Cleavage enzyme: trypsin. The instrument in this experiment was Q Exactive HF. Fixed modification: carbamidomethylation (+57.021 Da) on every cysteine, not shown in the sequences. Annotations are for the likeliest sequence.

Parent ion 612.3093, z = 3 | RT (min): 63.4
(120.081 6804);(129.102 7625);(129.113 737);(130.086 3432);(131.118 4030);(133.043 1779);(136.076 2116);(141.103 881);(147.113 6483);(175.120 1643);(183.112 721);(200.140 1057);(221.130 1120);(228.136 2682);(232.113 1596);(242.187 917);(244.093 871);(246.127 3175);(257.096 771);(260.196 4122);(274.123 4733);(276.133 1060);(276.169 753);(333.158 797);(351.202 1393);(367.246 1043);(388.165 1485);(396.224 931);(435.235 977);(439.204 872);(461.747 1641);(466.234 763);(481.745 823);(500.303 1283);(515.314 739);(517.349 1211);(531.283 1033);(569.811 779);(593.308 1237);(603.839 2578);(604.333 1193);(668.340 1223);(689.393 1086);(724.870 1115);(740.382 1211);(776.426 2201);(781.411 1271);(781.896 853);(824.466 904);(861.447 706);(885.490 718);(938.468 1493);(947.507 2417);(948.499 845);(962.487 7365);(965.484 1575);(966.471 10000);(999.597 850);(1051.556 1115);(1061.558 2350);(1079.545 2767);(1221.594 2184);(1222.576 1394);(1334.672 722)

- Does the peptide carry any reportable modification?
  None to report.

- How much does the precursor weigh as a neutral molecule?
  1833.906 Da, from (m/z − 1.00728) × 3.

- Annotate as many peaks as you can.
  962.487 [y9+], 274.123 [b2+], 246.127 [a2+], 1061.558 [y10+], 776.426 [y7+], 1221.594 [y11+], 133.043 [immonium C(cam)], 175.120 [y1+], 388.165 [internal CLN], 781.411 [y14++], 517.349 [y4+], 724.870 [y13++], 689.393 [y6+], 531.283 [y10++], 481.745 [y9++], 276.169 [y2+], 129.113 [immonium R], 1334.672 [y12+]

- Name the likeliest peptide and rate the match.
  1) LCLNICVGESGDKLTR (99%)

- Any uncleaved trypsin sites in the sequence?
  1, namely after K13.

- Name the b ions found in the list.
  b2.

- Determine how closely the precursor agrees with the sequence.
  Theoretical m/z 612.3098; mass error -0.9 ppm.